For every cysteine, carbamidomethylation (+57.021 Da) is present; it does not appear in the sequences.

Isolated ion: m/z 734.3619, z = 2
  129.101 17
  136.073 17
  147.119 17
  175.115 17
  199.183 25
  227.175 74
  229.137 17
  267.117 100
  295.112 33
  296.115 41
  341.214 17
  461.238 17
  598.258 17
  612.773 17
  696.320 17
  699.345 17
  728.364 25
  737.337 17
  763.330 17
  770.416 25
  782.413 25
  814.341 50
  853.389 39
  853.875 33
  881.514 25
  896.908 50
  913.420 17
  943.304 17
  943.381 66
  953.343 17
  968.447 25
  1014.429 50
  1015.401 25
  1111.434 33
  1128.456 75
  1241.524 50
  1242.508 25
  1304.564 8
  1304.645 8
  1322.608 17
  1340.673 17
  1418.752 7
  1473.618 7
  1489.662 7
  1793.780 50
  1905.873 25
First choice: LLINAEDTCYQK
Chance of being right: 99%
PTMs: only the fixed ones; Molecular formula: C63H102N16O22S; Cleavages seen: 6 of 11
Marked peaks:
ion	m/z
y1-H2O	129.101
a2	199.183
b2	227.175
y4	598.258
y10-NH3²⁺	612.773
y6	814.341
y7	943.381
y8	1014.429
y9-NH3	1111.434
y9	1128.456
y10	1241.524
b11-NH3	1304.564

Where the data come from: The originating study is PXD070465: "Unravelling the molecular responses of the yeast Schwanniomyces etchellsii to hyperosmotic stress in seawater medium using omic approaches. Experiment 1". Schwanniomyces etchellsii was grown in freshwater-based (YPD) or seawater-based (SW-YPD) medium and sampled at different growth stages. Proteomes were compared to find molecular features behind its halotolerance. Sample conditions: organism: Schwanniomyces etchellsii; strain: CECT 11406; material: yeast cells. The enzyme used for digestion was trypsin. The experiment used TripleTOF 6600+ as its mass spectrometer.